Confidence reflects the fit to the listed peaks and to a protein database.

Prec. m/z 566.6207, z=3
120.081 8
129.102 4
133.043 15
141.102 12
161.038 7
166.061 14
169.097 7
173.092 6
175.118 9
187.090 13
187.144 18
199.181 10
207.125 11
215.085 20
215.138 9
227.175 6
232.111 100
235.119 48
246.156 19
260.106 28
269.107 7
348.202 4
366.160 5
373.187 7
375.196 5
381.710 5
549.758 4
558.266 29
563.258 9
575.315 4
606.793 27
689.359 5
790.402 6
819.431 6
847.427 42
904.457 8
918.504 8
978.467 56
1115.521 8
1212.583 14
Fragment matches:
- 232.111: a2+
- 978.467: y9+
- 235.119: internal PH
- 847.427: y8+
- 558.266: y10++
- 260.106: b2+
- 606.793: y11++
- 246.156: y2+
- 133.043: a1+
- 1212.583: y11+
- 207.125: internal PH-CO
- 199.181: internal IL-CO
- 175.118: y1+
- 1115.521: y10+
- 269.107: internal HM
- 373.187: b3+
- 790.402: y7+
- 227.175: internal IL
- 375.196: y3+
- 366.160: internal PHM
- 689.359: y6+
- 549.758: y10-NH3++
- 575.315: y5+
- 348.202: internal LPH
Candidate: C[Carbamidomethyl]VILPHMGTNTVEAR
Estimated confidence: confident, 99%
Formula: C71H120N22O22S2
Precursor error: +0.8 ppm
Matched intensity: 75%
Cleavages seen: 12 of 14
Species: Dreissena polymorpha
Measured neutral mass: 1696.840 Da
Order not shown by the fragments: C1-V2, T11-V12

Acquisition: Sample from Dreissena polymorpha. The digestion used trypsin. What were the spectra measured on? Q Exactive HF.